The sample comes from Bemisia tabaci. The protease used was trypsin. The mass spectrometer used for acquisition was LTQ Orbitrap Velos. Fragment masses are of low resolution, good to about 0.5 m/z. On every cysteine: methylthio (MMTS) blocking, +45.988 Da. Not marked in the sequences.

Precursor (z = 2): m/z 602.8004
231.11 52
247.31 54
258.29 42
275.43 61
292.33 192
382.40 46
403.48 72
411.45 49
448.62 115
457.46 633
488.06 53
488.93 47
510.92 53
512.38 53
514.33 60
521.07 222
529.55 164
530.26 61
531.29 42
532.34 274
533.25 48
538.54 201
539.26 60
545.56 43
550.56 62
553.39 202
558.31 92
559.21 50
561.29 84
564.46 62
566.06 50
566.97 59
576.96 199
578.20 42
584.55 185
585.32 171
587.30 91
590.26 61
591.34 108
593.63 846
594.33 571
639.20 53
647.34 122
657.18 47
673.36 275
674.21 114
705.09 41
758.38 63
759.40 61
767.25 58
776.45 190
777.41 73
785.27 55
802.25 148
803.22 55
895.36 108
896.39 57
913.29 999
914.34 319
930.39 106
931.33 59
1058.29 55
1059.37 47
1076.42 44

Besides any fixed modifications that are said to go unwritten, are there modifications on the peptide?
Nope.

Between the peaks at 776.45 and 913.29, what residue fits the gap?
The separation is 136.84, consistent with histidine (H) at residue mass 137.06.

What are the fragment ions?
292.33 b2, 457.46 y7(2+), 514.33 y4-18, 532.34 y4, 533.25 y4+i, 558.31 b4, 593.63 precursor-18(2+), 647.34 y5, 673.36 b5, 674.21 b5+i, 758.38 y6-18, 776.45 y6, 777.41 y6+i, 785.27 b6-17, 802.25 b6, 803.22 b6+i, 895.36 y7-18, 913.29 y7, 914.34 y7+i, 930.39 b7, 931.33 b7+i

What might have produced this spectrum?
YKHEDEKQK (99%)

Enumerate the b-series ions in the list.
b2, b4, b5, b6 and b7.

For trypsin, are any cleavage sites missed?
Yes; the enzyme missed 2, after K2 and K7.

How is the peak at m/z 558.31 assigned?
For m/z 558.31, the assignment is b4: the first 4 residues (YKHE), charge 1+.